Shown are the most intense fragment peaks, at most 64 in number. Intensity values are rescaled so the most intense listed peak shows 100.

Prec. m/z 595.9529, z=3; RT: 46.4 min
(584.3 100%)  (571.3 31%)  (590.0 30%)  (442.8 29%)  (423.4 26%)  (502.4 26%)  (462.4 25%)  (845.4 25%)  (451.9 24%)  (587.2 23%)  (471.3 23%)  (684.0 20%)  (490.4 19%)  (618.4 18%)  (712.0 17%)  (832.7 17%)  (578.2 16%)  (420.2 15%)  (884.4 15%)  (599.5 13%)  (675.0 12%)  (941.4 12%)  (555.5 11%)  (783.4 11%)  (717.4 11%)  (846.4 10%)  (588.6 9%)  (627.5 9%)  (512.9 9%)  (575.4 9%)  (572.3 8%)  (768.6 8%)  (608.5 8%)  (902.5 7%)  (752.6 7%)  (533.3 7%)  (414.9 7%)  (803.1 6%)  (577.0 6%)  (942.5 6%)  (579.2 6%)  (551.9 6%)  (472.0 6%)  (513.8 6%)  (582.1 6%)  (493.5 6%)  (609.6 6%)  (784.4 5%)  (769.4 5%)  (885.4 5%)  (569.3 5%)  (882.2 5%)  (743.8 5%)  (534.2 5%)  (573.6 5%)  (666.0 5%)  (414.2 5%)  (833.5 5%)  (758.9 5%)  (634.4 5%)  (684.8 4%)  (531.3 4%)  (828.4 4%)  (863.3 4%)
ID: DRALDPDTGPNTLHTY (confidence 0.99)
PTMs: none; Formula: C76H116N22O28; Matched intensity: 52%; Cleavages seen: 9 of 15; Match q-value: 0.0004; From protein: Protocadherin-12 (PCDH12, Q9NPG4); Residues: 157-172; Organism: Homo sapiens
Fragment assignments: y3 (420.2); y7^2 (423.4); b8^2 or y8-H2O^2 (442.8); y8^2 (451.9); b9-H2O^2 (462.4); b9^2 (471.3); y9^2 (502.4); y4 (533.3); b5 (571.3); b5 M+1 (572.3); prec-H2O^3 (590.0); y11^2 (608.5); b12-H2O^2 (618.4); b12^2 (627.5); y5 (634.4); y12^2 (666.0); b13-H2O^2 (675.0); b13^2 (684.0); b14^2 (752.6); b7 (783.4); b7 M+1 (784.4); y7-NH3 (828.4); y7 (845.4); y7 M+1 (846.4); b8 (884.4); y8 (902.5); b9 (941.4); b9 M+1 (942.5)

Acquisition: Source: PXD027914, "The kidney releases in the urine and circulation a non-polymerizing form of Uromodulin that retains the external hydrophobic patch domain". The origin of the sample is Homo sapiens. Immunoprecipitation with anti-THP+EHP antibody; urea denaturation, TCEP reduction, chloroacetamide alkylation, PNGase F deglycosylation, trypsin/LysC or chymotrypsin digestion, C18 cleanup; Orbitrap Fusion Lumos (CID or EThcD) or Exploris 480 with FAIMS. Conditions of this sample: method: Orbitrap Fusion Lumos, chymotrypsin digest, CID. Peptides were produced with chymotrypsin as the protease. The peptide ions were fragmented by CID. Fragment m/z values are accurate only to about 0.5.